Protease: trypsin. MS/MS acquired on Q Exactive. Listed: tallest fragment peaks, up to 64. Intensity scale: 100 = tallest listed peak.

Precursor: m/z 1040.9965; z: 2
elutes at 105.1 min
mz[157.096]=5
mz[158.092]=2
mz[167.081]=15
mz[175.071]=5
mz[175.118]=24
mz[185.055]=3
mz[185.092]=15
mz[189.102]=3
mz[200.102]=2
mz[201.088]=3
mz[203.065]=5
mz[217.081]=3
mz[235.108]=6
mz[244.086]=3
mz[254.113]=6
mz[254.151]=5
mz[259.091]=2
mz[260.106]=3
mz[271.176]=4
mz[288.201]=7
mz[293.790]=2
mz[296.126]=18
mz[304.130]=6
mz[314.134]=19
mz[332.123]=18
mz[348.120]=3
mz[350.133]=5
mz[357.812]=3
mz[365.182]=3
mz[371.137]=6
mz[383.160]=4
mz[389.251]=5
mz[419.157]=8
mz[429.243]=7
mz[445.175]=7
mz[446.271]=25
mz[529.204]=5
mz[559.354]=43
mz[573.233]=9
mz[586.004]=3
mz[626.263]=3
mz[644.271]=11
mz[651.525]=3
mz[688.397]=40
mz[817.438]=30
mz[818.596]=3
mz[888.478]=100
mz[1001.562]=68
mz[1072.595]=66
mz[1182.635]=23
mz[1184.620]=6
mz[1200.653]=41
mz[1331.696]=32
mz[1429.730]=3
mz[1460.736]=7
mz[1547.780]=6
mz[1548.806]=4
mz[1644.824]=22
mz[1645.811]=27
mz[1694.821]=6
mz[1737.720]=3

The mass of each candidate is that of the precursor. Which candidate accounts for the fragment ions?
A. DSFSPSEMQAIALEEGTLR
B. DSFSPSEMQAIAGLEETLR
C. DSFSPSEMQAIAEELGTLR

Final answer: C, DSFSPSEMQAIAEELGTLR. In terms of matched b and y ions, the counts are 15 for A, 14 for B and 17 for C.

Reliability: almost certain, 99%
Peak assignments: {"y1": 175.12, "y2": 288.20, "y3": 389.25, "y4": 446.27, "y5": 559.35, "y6": 688.40, "y7": 817.44, "y8": 888.48, "y9": 1001.56, "y10": 1072.60, "y11": 1200.65, "y12": 1331.70, "y13": 1460.74, "y14": 1547.78, "y15": 1644.82, "b2": 203.07, "b3": 350.13, "y1-NH3": 158.09, "y2-NH3": 271.18, "y4-NH3": 429.24, "y11-H2O": 1182.64, "b2-H2O": 185.06, "b3-H2O": 332.12, "b4-H2O": 419.16, "a2": 175.07, "int SP-CO": 157.10, "int SP-H2O": 167.08, "int SP": 185.09, "int QA": 200.10, "int AE": 201.09, "int SE": 217.08, "int SF": 235.11, "int EE": 259.09, "int MQ": 260.11, "int PSE-H2O": 296.13, "int PSE": 314.13, "int SEM": 348.12, "int PSEM": 445.18, "int PSEMQ": 573.23, "int PSEMQA": 644.27}